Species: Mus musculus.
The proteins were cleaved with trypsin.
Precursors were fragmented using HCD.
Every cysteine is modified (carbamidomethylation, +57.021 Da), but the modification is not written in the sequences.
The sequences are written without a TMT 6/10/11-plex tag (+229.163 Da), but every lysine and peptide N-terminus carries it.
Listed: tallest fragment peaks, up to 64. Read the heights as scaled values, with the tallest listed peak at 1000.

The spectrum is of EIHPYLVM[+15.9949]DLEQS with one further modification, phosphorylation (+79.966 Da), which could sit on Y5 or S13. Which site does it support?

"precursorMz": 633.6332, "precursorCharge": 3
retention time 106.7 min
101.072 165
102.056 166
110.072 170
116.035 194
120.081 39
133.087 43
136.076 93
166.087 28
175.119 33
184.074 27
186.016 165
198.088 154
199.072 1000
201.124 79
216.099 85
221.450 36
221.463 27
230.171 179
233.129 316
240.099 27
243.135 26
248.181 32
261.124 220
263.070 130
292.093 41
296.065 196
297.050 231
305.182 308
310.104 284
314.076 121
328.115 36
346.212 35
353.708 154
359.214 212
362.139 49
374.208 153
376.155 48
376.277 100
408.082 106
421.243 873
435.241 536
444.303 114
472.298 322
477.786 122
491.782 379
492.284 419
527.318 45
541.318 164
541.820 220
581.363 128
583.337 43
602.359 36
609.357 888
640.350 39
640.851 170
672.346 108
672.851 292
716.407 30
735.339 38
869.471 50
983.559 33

S13, not Y5, is consistent with y1 at 186.016, b5^2 at 435.241 and b6^2 at 491.782. Modification site S13, peptide EIHPYLVM[+15.9949]DLEQS[+79.9663].

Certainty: confident
Peak annotations:
186.02,y1
314.08,y2
359.21,b1
472.30,b2
609.36,b3
305.18,b3^2
353.71,b4^2
869.47,b5
435.24,b5^2
491.78,b6^2
541.32,b7^2
672.35,b9^2
216.10,y2-H3PO4
296.07,y2-H2O
297.05,y2-NH3
444.30,a2
581.36,a3
233.13,int(PY-CO)
243.14,int(LE)
261.12,int(PY)
263.07,int(M[+15.9949]D)
362.14,int(VM[+15.9949]D)
374.21,int(PYL)
376.16,int(M[+15.9949]DL)
735.34,int(PYLVM[+15.9949]D)
101.07,Q immonium
102.06,E immonium
110.07,H immonium
136.08,Y immonium
230.17,intact tag
492.28,b6^2 isotope
541.82,b7^2 isotope